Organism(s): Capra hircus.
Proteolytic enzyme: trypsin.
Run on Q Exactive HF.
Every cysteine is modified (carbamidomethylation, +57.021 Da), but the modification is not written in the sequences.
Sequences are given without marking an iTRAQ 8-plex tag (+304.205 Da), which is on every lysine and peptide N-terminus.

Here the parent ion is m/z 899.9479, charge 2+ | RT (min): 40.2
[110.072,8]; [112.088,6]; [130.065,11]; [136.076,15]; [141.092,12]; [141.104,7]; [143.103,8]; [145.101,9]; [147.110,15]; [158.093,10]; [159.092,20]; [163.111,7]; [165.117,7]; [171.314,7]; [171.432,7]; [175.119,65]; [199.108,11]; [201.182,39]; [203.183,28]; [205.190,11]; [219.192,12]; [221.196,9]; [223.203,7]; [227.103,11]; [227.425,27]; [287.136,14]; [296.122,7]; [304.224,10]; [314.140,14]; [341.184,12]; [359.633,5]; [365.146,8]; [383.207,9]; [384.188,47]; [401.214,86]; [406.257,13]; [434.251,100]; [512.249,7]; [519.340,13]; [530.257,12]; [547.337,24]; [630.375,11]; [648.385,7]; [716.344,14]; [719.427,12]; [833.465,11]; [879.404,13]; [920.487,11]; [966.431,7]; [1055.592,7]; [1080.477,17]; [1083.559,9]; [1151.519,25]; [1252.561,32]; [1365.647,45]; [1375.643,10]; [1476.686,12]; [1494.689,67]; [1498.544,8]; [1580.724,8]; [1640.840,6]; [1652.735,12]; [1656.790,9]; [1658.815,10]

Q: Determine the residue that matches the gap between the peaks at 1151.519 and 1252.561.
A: The peaks are 101.042 apart, matching threonine (T) with residue mass 101.048.

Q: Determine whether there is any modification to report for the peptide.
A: No, none to report.

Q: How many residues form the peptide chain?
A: 12 amino acid residues.

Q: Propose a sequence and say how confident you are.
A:
* ELTANSYWEPER (confidence 99%)

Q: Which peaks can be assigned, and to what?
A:
434.251	b1+
401.214	y3+
175.119	y1+
384.188	y3-NH3+
1365.647	y11+
1252.561	y10+
1151.519	y9+
547.337	b2+
159.092	imm. W
1080.477	y8+
136.076	imm. Y
716.344	y5+
287.136	y2-NH3+
406.257	a1+
879.404	y6+
519.340	a2+
719.427	b4+
530.257	y4+
199.108	EP-CO internal
920.487	b6+
227.103	EP internal
630.375	b3-H2O+
833.465	b5+
158.093	y1-NH3+
383.207	y3-H2O+
1083.559	b7+
365.146	NSY internal
512.249	y4-H2O+
966.431	y7+
648.385	b3+
112.088	imm. R-NH3

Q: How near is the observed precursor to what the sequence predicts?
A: The m/z calculates to 899.9493, so the error is -1.5 ppm.

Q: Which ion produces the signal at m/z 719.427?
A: m/z 719.427 is b4+: the first 4 residues (ELTA), charge 1+.

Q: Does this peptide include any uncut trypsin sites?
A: Count: 0.

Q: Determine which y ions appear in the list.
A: y1, y3, y4, y5, y6, y7, y8, y9, y10 and y11.